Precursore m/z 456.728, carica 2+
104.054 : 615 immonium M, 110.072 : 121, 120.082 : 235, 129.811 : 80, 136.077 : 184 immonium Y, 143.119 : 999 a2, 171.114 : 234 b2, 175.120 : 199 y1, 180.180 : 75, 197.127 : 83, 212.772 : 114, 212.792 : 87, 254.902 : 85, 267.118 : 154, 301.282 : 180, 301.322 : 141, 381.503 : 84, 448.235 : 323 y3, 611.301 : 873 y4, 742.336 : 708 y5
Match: GLMYC[+57.0215]LR 95%
Mods: carbamidomethylation on C5; Molecular formula: C39H65N11O10S2; Calculated monoisotopic mass: 911.4357 Da; Bonds covered: 4 of 6; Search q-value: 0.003; From protein: Chordin-like protein 2 (CHRDL2, Q6WN34); Neutral mass: 911.441 Da; Residues the ladder does not order: G1-L2, C5-L6

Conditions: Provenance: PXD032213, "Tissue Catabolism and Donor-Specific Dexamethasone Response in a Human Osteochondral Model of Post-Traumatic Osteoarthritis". Species: Homo sapiens. Recorded for this sample: material: explant culture medium; clinical group: normal (Collins grade 0-1); treatment: no treatment; time: pooled medium days 3-21; medium: low-glucose phenol red-free DMEM. The protease used was trypsin. Instrument used: Q Exactive HF-X. Fragmentation used: HCD.